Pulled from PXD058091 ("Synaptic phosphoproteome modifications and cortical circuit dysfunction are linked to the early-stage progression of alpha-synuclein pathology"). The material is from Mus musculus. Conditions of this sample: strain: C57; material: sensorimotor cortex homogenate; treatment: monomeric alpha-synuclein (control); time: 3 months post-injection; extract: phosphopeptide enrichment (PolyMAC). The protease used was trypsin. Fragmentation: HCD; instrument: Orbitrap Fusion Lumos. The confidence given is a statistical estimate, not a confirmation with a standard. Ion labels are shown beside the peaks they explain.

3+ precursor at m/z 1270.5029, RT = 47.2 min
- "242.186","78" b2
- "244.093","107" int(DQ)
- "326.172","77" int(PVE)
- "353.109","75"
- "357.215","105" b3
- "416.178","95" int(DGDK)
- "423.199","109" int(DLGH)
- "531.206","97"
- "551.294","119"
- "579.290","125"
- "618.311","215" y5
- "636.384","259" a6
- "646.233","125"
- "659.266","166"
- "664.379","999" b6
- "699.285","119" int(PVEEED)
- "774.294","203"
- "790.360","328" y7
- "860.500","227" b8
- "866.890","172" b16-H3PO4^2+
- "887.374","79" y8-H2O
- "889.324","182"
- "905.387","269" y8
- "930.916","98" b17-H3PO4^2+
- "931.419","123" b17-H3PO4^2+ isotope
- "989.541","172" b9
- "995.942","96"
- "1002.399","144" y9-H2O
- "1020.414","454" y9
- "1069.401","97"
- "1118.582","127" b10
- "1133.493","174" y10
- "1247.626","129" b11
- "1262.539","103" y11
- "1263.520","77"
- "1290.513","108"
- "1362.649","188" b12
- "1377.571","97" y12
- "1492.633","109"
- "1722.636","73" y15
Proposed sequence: LKDLGHPVEEEDES(+79.97)GDQEDDDDEIDDGDKDQDI - confident
Modifications: phosphorylation on S14
Monoisotopic mass: 3808.4756 Da
Mass error: +3.0 ppm
Explained intensity: 76%
Bonds covered: 16 of 32
Source protein: General vesicular transport factor p115 (Uso1, Q9Z1Z0)
Protein positions: 927-959
Protein's organism: Mus musculus
Measured neutral mass: 3808.487 Da